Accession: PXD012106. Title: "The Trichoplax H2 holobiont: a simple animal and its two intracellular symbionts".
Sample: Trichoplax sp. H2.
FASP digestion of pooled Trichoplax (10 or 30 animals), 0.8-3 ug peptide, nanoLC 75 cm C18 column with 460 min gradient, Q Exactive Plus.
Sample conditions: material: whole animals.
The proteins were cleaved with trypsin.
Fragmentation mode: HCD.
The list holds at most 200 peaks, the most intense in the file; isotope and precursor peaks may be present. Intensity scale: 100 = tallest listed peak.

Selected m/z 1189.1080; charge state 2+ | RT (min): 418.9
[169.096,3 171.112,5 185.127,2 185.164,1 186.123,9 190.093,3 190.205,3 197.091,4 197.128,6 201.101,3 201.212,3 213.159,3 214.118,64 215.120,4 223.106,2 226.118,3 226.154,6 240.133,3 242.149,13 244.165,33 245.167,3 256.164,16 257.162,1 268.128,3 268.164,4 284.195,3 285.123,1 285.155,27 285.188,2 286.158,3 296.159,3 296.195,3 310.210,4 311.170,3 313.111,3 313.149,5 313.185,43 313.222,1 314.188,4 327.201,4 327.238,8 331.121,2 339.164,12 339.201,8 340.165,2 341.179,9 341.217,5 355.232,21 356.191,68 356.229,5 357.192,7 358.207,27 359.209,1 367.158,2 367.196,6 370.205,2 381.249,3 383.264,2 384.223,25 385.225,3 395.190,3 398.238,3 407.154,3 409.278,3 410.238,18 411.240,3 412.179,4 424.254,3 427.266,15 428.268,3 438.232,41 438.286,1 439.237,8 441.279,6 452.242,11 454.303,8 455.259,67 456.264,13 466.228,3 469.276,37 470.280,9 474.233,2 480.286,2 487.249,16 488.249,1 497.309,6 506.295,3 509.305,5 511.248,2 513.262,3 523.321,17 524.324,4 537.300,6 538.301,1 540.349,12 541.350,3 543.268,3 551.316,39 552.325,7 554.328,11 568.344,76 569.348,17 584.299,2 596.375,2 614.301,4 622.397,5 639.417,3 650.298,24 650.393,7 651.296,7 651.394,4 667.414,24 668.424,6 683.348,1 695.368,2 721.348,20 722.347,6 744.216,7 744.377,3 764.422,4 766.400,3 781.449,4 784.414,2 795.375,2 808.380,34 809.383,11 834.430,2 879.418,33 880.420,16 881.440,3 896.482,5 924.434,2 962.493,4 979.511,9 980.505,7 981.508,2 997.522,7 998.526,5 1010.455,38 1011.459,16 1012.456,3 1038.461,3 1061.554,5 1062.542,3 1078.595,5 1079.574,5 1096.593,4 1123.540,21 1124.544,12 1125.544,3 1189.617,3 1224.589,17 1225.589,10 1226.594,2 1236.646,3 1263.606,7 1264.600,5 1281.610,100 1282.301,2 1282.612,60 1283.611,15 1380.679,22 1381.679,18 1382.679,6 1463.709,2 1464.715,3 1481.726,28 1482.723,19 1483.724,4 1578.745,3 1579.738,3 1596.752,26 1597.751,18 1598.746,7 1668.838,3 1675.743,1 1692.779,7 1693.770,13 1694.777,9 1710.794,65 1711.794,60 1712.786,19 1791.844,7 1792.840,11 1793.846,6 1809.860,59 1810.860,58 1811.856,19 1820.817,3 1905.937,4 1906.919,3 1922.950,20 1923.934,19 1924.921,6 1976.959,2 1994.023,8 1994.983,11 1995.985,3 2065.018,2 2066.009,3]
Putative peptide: VNVAAIVNDTVGTLMASAYENPK, 98%
PTMs: none
Precursor mass error: +0.8 ppm
Intensity explained: 80%
Backbone bonds with an ion: 19 of 22
Protein: Phosphotransferase (TRIADDRAFT_50939, B3S8Y6)
Position in protein: 151-173
Order not shown by the fragments: V1-N2, A18-Y19, P22-K23
Fragment matches: 1281.610 -> y12; 568.344 -> b6; 356.191 -> internal NVAA; 455.259 -> b5; 1710.794 -> y16; 214.118 -> b2; 1282.612 -> y12 isotope; 1711.794 -> y16 isotope; 1809.860 -> y17; 1810.860 -> y17 isotope; 313.185 -> b3; 438.232 -> b5-NH3; 551.316 -> b6-NH3; 1010.455 -> y9; 808.380 -> y7; 244.165 -> y2; 879.418 -> y8; 1481.726 -> y14; 285.155 -> internal NVA; 358.207 -> y3; 1596.752 -> y15; 384.223 -> b4; 667.414 -> b7; 1380.679 -> y13; 1123.540 -> y10; 355.232 -> internal VAAI; 721.348 -> y6; 1922.950 -> y18; 1482.723 -> y14 isotope; 1811.856 -> y17 2nd isotope; 1712.786 -> y16 2nd isotope; 1381.679 -> y13 isotope; 1597.751 -> y15 isotope; 1224.589 -> y11; 569.348 -> b6 isotope; 256.164 -> internal AAI; 487.249 -> y4; 880.420 -> y8 isotope; 1011.459 -> y9 isotope; 1283.611 -> y12 2nd isotope; 427.266 -> a5; 242.149 -> internal VAA; 456.264 -> b5 isotope; 1693.770 -> y16-NH3; 540.349 -> a6; 1124.544 -> y10 isotope; 809.383 -> y7 isotope; 1792.840 -> y17-NH3; 1225.589 -> y11 isotope; 1694.777 -> y16-NH3 isotope; 341.179 -> y3-NH3; 186.123 -> a2; 979.511 -> b10-H2O; 439.237 -> b5-NH3 isotope; 552.325 -> b6-NH3 isotope; 997.522 -> b10; 357.192 -> internal NVAA isotope; 1791.844 -> y17-H2O; 1692.779 -> y16-H2O; 1598.746 -> y15 2nd isotope; 1263.606 -> y12-H2O; 226.154 -> y2-H2O; 1793.846 -> y17-NH3 isotope; 367.196 -> b4-NH3; 722.347 -> y6 isotope; 1382.679 -> y13 2nd isotope; 896.482 -> b9; 356.229 -> a4; 1078.595 -> b11-H2O; 1264.600 -> y12-H2O isotope; 1079.574 -> b11-NH3; 171.112 -> internal VA; 998.526 -> b10 isotope; 314.188 -> b3 isotope; 215.120 -> b2 isotope; 327.201 -> internal IVN; 764.422 -> b8-NH3; 1483.724 -> y14 2nd isotope; 1096.593 -> b11; 197.091 -> b2-NH3; 781.449 -> b8; 284.195 -> internal AIV; 245.167 -> y2 isotope; 385.225 -> b4 isotope; 296.159 -> b3-NH3; 1579.738 -> y15-H2O isotope; 541.350 -> a6 isotope; 1578.745 -> y15-H2O; 407.154 -> internal YEN; 286.158 -> internal NVA isotope; 1125.544 -> y10 2nd isotope; 639.417 -> a7; 398.238 -> internal AIVN; 1236.646 -> b13-H2O; 313.111 -> internal NDT-H2O; 1464.715 -> y14-H2O isotope; 213.159 -> internal IV; 2066.009 -> y20 isotope; 428.268 -> a5 isotope; 1012.456 -> y9 2nd isotope; 1463.709 -> y14-H2O; 1976.959 -> y19-NH3; 285.188 -> a3; 2065.018 -> y20; 1226.594 -> y11 2nd isotope; 331.121 -> internal NDT; 185.127 -> internal AI; 185.164 -> internal IV-CO; 488.249 -> y4 isotope; 359.209 -> y3 isotope